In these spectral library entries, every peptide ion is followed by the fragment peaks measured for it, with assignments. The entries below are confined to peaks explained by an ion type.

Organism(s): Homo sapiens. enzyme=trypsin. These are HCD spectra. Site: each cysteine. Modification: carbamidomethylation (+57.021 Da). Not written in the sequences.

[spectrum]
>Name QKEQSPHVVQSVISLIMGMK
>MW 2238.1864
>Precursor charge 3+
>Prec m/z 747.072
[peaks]
110.07 340 immonium H
129.10 905 y1-H2O
130.09 243 y1-NH3
147.11 285 y1
201.12 113 internal IS
207.12 109 internal PH-CO
209.14 71 internal HV-CO
228.13 103 internal VQ
235.12 468 internal PH
237.14 97 internal HV
239.15 480 b2-H2O
240.13 510 b2-NH3
257.16 68 b2
278.15 86 y2
335.18 521 y3
369.18 102 b3-NH3
409.20 253 b7-H2O²⁺
409.70 372 b7-NH3²⁺
458.74 110 b8-H2O²⁺
459.23 198 b8-NH3²⁺
466.22 731 y4
508.27 166 b9-H2O²⁺
579.30 314 y5
584.27 72 b5-NH3
648.35 91 internal PHVVQS
692.38 296 y6
779.42 999 y7
818.39 429 b7-NH3
892.50 721 y8
916.46 84 b8-H2O
917.46 94 b8-NH3
991.58 235 y9
1016.52 91 b9-NH3
1078.61 440 y10
1188.65 66 y11-H2O
1189.64 190 y11-NH3
1206.66 309 y11
1305.74 343 y12
Estimated confidence: 99%